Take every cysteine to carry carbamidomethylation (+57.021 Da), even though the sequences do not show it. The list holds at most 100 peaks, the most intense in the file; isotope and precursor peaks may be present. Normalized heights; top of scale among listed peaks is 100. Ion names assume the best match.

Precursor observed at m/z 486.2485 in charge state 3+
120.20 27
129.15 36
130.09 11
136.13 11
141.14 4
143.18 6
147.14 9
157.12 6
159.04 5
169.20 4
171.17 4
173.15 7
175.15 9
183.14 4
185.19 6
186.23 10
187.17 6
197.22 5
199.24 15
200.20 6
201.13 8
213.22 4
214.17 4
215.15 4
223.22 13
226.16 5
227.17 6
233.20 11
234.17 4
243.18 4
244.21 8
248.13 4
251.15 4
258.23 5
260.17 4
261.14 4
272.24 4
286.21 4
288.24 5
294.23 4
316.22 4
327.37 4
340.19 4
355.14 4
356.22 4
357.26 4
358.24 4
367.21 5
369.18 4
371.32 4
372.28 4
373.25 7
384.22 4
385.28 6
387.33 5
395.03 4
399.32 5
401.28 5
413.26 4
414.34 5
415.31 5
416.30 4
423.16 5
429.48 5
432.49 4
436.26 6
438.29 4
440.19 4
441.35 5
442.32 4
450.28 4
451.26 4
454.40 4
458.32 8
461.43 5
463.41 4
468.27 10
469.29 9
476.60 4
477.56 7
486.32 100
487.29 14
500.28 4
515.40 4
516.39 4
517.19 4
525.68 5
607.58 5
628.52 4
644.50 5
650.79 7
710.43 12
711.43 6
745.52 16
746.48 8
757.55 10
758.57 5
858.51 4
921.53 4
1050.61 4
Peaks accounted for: 147.14 y1+ +K, 294.23 y2+ +F, 436.26 y4+ +AA, 921.53 y8+, 461.43 y8++, 1050.61 y9+ +E, 607.58 y10++ +Y, 650.79 y11++ +S, 157.12 b2+ +GV, 244.21 b3+ +S, 226.16 b3-H2O+, 129.15 a2+ or y1-H2O+, 120.20 Imm-F, 136.13 Imm-Y
Top candidate: GVSYEDELKAAFK
Probability: 0.99
Competing matches: -
Formula: C66H101N15O22 | Theoretical neutral mass: 1455.7246 Da | Cleavages seen: 7 of 12 | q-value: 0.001 | Protein: EF-hand domain-containing protein (A0A913Y7F0) | Taxon: Exaiptasia diaphana | Residues whose order the peaks leave open: G1-V2, D6-K9

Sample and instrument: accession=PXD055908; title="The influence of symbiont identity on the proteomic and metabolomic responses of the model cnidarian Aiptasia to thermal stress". The biological material was derived from Exaiptasia diaphana. The sample: material: host tissue fraction (symbionts removed). Digestion was done with trypsin. Run on Orbitrap Fusion Lumos, fragmented with HCD. Expect fragment mass errors of up to 0.5 m/z.